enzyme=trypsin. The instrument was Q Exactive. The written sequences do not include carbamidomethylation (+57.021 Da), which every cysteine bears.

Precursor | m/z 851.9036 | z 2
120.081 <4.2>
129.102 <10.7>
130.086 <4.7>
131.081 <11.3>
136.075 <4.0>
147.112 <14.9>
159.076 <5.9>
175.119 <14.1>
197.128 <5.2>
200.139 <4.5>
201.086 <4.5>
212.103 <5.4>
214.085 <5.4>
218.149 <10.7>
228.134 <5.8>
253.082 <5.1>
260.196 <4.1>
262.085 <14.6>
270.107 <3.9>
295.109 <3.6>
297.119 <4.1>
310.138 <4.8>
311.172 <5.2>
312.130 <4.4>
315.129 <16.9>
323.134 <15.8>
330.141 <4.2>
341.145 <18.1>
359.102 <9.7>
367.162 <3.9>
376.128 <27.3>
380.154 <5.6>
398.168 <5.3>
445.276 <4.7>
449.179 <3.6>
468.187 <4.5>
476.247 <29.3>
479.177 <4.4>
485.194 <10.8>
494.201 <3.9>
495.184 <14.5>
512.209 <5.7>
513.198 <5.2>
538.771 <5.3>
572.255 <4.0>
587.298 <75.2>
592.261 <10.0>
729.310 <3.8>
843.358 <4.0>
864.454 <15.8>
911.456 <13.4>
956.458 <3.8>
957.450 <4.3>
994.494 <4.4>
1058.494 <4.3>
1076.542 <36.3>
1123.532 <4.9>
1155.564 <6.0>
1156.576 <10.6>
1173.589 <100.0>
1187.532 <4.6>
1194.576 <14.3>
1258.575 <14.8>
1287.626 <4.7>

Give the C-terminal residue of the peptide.
K (lysine).

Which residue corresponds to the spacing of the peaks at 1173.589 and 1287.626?
They sit 114.037 apart, and that matches asparagine (N) (residue mass 114.043).

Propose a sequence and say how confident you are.
EAGTGNPPDGSFQNLAK - very strong, 99%

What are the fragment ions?
- Imm-F, 120.08
- y1-H2O, 129.10
- y1-NH3, 130.09
- internal GT-CO, 131.08
- y1, 147.11
- internal GT, 159.08
- y2-H2O, 200.14
- b2, 201.09
- internal NP, 212.10
- y2, 218.15
- internal NL, 228.13
- internal PDG, 270.11
- internal PPD, 310.14
- internal GTGN, 330.14
- b4-H2O, 341.15
- internal PPDG, 367.16
- b5-H2O, 398.17
- y4, 445.28
- b6-H2O, 512.21
- b6-NH3, 513.20
- y10++, 538.77
- y11++, 587.30
- y8, 864.45
- y10, 1076.54
- y11, 1173.59
- y12, 1287.63

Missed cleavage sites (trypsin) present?
None present.

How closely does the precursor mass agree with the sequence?
Expected m/z 851.9052; deviation -1.9 ppm.

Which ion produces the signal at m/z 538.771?
m/z 538.771, ion y10++, the last 10 residues (PDGSFQNLAK), charge 2+.

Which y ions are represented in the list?
y1, y2, y4, y8, y10, y11 and y12.